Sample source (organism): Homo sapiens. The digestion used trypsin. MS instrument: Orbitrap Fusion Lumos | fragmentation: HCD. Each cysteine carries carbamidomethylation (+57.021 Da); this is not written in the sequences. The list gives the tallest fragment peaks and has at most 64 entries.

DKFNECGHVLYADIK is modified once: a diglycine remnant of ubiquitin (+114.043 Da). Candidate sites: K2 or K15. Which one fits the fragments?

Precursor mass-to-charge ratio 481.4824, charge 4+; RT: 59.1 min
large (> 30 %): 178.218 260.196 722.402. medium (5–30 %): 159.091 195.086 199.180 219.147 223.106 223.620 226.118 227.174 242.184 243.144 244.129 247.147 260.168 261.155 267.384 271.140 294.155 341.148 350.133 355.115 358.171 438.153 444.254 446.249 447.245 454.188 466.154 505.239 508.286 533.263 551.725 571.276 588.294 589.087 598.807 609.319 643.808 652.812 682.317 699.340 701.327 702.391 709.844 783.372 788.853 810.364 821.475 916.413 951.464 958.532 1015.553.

For y2 at 260.196, y5 at 609.319 and y6 at 722.402, K2 gives a match and placement on K15 gives none. The residue carrying it is K2: DK[GG]FNECGHVLYADIK.

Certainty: secure
Peak labels: internal-GH at 195.086, y2-18 at 242.184, y2 at 260.196, internal-GHV at 294.155, b2-17 at 341.148, internal-YAD at 350.133, internal-CGH at 355.115, b2 at 358.171, internal-CGHV at 454.188, b3 at 505.239, y9^2+ at 508.286, b8^2+ at 551.725, y10^2+ at 588.294, y5 at 609.319, y11-18^2+ at 643.808, y11^2+ at 652.812, y12-17^2+ at 701.327, y12^2+ at 709.844, y6 at 722.402, y13^2+ at 783.372, y7 at 821.475, y8 at 958.532, y9 at 1015.553